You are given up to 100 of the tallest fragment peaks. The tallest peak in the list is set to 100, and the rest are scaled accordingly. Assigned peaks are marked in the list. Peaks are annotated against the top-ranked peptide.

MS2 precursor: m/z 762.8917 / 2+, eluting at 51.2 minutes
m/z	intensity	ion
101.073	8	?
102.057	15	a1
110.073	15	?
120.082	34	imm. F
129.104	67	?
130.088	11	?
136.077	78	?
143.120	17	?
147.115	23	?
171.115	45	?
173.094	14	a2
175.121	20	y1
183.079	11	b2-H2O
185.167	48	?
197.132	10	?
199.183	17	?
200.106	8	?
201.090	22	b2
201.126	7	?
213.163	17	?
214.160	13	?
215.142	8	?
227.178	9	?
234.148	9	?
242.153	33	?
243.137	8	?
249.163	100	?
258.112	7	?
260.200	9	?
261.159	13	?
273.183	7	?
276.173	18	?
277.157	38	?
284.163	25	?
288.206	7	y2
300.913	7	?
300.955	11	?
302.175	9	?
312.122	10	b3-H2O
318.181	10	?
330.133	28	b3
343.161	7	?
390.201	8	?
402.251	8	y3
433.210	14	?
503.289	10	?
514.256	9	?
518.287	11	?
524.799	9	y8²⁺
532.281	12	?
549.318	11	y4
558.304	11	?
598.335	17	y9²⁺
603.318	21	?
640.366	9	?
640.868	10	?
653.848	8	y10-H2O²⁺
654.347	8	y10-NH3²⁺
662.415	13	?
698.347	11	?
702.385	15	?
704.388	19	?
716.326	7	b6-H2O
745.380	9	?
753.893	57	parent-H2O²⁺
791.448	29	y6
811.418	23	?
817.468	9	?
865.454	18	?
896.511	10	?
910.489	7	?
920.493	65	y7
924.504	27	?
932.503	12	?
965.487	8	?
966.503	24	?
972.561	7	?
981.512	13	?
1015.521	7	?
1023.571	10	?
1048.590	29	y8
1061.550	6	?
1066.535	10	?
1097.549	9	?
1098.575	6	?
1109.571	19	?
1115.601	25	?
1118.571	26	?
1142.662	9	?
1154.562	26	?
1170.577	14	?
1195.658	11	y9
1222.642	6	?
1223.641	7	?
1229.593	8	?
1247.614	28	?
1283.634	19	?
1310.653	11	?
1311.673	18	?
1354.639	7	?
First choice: EAEFKEELFNLR
Est. probability: 90%
PTMs: none | Elemental formula: C69H105N17O22 | Monoisotopic mass: 1523.7620 Da | Explained intensity: 24% | Bond coverage: 9 of 11 | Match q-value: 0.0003 | From protein: Large ribosomal subunit protein uL29 (rpmC, A0AB35FZN4) | Residues: 19-30 | Stretches of unproven order: E1-A2, E7-L8

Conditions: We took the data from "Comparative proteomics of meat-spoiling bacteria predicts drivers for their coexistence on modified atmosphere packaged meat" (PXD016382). Conditions of this sample: material: bacterial cells; medium: meat simulation medium; time: exponential growth phase. The peptides result from digestion with trypsin. The measurements used Q Exactive HF-X as the mass spectrometer and HCD for fragmentation.